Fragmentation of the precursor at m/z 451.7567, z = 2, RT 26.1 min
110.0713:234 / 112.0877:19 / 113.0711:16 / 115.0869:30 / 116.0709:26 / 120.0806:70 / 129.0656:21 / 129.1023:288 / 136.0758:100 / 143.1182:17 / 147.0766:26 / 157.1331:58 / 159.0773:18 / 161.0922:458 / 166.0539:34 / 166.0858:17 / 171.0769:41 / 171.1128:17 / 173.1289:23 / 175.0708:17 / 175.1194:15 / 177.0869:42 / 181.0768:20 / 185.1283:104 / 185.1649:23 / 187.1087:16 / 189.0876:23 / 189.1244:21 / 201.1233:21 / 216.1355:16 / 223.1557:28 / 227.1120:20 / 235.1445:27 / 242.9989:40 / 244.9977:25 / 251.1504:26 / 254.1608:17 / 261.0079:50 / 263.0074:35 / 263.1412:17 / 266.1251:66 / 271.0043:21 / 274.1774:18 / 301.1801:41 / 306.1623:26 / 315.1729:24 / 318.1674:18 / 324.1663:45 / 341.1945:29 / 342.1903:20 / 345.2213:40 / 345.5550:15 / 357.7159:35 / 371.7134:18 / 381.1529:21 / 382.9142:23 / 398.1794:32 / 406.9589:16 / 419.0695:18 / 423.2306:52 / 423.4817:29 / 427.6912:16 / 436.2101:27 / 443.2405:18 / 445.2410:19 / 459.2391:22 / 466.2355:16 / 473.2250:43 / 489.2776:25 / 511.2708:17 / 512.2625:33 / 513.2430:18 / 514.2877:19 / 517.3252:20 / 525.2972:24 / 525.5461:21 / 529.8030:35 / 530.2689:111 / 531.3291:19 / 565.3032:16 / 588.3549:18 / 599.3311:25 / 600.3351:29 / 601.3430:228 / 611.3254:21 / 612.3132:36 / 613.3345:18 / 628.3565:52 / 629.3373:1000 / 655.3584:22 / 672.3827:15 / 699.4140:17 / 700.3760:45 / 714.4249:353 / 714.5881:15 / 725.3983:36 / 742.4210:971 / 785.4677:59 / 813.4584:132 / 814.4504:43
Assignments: {"161.09": "y2", "274.18": "y3", "342.19": "b3", "443.24": "b4", "530.27": "b5", "629.34": "b6", "315.17": "b6^2", "742.42": "b7", "371.71": "b7^2", "813.46": "b8", "699.41": "y7-H2O", "512.26": "b5-H2O", "513.24": "b5-NH3", "611.33": "b6-H2O", "612.31": "b6-NH3", "725.40": "b7-NH3", "601.34": "a6", "714.42": "a7", "785.47": "a8", "157.13": "internal-LA-CO", "171.08": "internal-TS-H2O", "185.13": "internal-LA", "187.11": "internal-SV", "189.09": "internal-TS", "112.09": "Imm-R-NH3"}
Sequence: NARTSVLAA
Certainty: 99%
PTMs: none | Elemental formula: C37H67N13O13 | Calculated monoisotopic mass: 901.4981 Da | Share of listed intensity explained: 60% | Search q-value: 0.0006 | Order taken from the database: N1-R3

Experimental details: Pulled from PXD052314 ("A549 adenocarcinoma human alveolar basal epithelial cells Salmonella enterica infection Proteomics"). Species listed for the study: Escherichia coli and Homo sapiens. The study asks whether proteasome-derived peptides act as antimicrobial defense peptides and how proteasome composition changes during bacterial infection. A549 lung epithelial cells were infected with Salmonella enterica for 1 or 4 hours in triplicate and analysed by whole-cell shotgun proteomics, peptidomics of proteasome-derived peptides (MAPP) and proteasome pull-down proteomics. Recorded for this sample: strain: A549; material: cells. Protease digestion: not performed. Precursors were fragmented using HCD; instrument: Orbitrap Exploris 480.